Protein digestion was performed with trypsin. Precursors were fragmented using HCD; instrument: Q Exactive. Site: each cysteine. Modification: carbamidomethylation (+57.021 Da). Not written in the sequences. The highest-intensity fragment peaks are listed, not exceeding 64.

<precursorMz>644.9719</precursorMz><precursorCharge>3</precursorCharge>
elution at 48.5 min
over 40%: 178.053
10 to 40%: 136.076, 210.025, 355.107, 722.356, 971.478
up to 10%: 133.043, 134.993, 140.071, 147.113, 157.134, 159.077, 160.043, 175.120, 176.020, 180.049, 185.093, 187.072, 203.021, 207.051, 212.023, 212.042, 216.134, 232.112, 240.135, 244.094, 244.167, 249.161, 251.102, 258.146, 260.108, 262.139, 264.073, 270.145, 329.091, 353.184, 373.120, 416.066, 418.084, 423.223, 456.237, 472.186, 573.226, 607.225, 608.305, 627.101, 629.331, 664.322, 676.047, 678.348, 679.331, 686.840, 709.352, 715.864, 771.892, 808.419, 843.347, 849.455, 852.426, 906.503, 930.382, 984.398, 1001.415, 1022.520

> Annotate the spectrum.
133.043 (imm(C(cam))) | 136.076 (imm(Y)) | 147.113 (y1) | 258.146 (y2-18) | 373.120 (b3-18) | 423.223 (y3) | 472.186 (b4-18) | 608.305 (y5) | 629.331 (y11^2+) | 686.840 (y12^2+) | 709.352 (y6) | 722.356 (y13^2+) | 771.892 (y14^2+) | 808.419 (y7) | 971.478 (y8)

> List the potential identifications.
ETCVADASKYVTNAFEK
Reliability: firm, 99%